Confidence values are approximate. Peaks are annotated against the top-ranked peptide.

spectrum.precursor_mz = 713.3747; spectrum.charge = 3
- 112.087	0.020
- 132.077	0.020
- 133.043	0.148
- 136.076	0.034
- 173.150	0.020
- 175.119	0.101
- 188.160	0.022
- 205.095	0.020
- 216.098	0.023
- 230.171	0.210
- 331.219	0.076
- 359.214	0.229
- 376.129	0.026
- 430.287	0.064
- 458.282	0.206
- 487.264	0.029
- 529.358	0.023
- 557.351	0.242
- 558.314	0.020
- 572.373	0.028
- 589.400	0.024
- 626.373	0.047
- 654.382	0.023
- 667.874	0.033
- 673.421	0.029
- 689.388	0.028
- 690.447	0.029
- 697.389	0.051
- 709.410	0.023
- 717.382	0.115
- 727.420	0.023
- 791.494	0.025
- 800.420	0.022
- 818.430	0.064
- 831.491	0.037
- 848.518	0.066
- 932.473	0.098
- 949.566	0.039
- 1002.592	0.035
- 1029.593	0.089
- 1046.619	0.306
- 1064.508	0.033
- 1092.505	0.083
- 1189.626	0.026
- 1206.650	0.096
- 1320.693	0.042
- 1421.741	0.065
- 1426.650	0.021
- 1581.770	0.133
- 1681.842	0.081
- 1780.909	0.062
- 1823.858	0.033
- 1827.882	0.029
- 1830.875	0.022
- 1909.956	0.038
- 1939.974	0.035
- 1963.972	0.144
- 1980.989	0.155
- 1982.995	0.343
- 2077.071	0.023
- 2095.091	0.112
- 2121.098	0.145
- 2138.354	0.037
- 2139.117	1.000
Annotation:
y1	175.119
y3	589.400
y4	690.447
y5	791.494
y6	848.518
y7	949.566
y8	1046.619
y9	1206.650
y10	1320.693
y11	1421.741
y12	1581.770
b1	359.214
b2	458.282
b3	557.351
b4	717.382
b5	818.430
b6	932.473
b7	1092.505
y3-NH3	572.373
y4-NH3	673.421
y6-NH3	831.491
y8-NH3	1029.593
y9-NH3	1189.626
b5-H2O	800.420
a1	331.219
a2	430.287
a3	529.358
a4	689.388
a7	1064.508
int TN	216.098
int C[+57.0215]TN	376.129
Imm-R-NH3	112.087
Imm-C(cam)	133.043
whole tag	230.171
Peptide candidates:
#1 [+229.1629]-EVVC[+57.0215]TNC[+57.0215]PTGTTGK[+229.1629]R (prob. 99%)
PTMs: a TMT 6/10/11-plex tag on the N-terminus, carbamidomethylation on C4, carbamidomethylation on C7 and a TMT 6/10/11-plex tag on K14; Chemical formula: C82[13C]8H154N24[15N]2O29S2; Error: -0.1 ppm; Share of listed intensity explained: 51%; From protein: Laminin subunit gamma-1 (LAMC1, P11047); Location: 789-803; Protein's organism: Homo sapiens; Observed mass: 2137.102 Da

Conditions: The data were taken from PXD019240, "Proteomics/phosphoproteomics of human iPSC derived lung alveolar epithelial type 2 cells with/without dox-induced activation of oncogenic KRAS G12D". Origin (species): Homo sapiens. Conditions of this sample: strain: iPSC line with NKX2-1 GFP and SFTPC tdTomato reporters; material: iPSC-derived alveolar epithelial type 2 cells; genotype: doxycycline-inducible KRAS G12D in AAVS1; extract: whole proteome; tmt mix: doxycycline vs vehicle. Digestion protease: trypsin. Spectra from Q Exactive HF-X. Processing: isotope clusters collapsed and converted to charge 1; other peaks left as measured.